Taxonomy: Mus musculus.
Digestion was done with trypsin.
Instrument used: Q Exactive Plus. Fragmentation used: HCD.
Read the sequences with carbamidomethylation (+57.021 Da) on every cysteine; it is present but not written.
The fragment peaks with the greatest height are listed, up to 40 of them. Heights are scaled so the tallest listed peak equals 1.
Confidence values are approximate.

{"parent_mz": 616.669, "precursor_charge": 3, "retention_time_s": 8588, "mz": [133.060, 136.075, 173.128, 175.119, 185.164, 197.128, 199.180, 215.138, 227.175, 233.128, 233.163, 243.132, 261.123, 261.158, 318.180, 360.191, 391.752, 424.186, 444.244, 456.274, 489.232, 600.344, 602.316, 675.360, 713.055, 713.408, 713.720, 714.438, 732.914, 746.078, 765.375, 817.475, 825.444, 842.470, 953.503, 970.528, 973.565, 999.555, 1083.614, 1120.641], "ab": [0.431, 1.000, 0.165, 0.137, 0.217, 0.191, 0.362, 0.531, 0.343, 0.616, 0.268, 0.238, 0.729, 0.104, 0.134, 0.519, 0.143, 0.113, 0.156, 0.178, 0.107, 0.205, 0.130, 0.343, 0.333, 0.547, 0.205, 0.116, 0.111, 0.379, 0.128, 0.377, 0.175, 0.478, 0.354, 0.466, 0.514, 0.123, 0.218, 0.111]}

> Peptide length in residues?
15 residues in total.

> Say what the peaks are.
  133.060 y1 +N
  444.244 y4 +PTL
  600.344 y5 +R
  842.470 y7 +EL
  970.528 y8 +Q
  1083.614 y9 +I
  243.132 b2 +EI
  765.375 b6
  825.444 y7-NH3
  953.503 y8-NH3
  215.138 a2
  360.191 PYV internal
  424.186 YPY internal
  136.075 immonium Y

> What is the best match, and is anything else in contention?
EIYPYVIQELRPTLN
Confidence: 99%